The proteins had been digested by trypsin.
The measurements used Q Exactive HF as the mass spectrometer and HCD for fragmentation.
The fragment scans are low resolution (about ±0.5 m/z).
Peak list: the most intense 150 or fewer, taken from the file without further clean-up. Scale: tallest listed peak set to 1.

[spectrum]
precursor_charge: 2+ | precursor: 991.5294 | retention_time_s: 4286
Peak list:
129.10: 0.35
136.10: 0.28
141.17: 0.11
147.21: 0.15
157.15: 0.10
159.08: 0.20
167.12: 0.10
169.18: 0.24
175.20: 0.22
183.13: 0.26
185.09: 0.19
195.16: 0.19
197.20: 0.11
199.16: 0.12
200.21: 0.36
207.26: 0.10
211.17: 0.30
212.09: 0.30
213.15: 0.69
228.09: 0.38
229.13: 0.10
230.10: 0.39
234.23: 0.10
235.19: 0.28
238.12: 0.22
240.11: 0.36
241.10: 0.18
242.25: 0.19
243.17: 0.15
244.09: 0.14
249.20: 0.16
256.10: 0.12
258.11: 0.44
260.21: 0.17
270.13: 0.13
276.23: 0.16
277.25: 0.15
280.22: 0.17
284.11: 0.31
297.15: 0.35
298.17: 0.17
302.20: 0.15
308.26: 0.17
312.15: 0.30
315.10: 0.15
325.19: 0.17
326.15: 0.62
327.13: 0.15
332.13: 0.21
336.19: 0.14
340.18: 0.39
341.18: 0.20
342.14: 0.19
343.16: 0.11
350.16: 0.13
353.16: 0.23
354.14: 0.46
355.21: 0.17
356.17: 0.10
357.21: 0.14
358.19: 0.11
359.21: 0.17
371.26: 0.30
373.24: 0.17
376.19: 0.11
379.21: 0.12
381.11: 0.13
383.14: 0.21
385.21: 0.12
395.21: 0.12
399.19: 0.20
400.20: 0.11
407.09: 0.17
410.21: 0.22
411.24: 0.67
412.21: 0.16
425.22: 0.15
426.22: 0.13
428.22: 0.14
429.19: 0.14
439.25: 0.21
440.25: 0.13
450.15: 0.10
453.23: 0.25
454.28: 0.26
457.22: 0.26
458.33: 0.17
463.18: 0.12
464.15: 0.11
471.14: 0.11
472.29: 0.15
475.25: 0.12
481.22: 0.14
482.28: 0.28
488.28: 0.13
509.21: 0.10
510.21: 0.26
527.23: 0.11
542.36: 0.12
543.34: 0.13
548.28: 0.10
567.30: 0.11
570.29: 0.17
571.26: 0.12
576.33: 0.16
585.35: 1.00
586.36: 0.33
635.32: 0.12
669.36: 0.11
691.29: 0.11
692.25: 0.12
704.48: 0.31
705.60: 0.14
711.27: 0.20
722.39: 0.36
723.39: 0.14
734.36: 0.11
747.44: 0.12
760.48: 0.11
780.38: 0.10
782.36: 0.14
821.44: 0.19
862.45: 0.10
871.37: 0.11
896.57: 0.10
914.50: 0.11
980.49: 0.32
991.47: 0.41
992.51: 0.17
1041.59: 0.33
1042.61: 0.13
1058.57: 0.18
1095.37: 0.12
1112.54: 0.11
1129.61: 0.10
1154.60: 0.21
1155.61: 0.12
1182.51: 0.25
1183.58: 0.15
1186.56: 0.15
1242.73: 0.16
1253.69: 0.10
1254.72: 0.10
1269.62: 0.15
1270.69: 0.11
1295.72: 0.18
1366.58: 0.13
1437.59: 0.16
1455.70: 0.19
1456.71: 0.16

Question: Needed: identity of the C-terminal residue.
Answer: It is lysine (K).

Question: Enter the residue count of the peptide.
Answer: Its length is 18 residues.

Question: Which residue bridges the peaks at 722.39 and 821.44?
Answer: The interval measures 99.05 and matches valine (V), residue mass 99.07.

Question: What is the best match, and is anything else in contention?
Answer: QELGVSDVLGYVHPDLLK (secure, 99%)

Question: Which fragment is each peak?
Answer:
y1	147.21
y2	260.21
y3	373.24
y4	488.28
y5	585.35
y6	722.39
y7	821.44
y9	1041.59
y10	1154.60
y11	1253.69
y13	1455.70
b2	258.11
b3	371.26
b4	428.22
b5	527.23
y1-H2O	129.10
b2-H2O	240.11
b3-H2O	353.16
b3-NH3	354.14
b4-H2O	410.21
b4-NH3	411.24
b5-H2O	509.21
b5-NH3	510.21
b7-H2O	711.27
b10-H2O	980.49
a2	230.10
imm. Y	136.10
b4-NH3 13C	412.21
y5 13C	586.36
y6 13C	723.39
y9 13C	1042.61
y10 13C	1155.61
y13 13C	1456.71

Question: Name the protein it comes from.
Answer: Transmembrane protein 127 (TMEM127, O75204), residues 64 to 81.

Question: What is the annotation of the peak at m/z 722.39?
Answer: The signal at m/z 722.39 corresponds to y6, namely the last 6 residues (HPDLLK), charge 1+.

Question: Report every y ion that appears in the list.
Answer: y1, y2, y3, y4, y5, y6, y7, y9, y10, y11 and y13.

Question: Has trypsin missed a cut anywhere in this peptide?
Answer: No missed sites.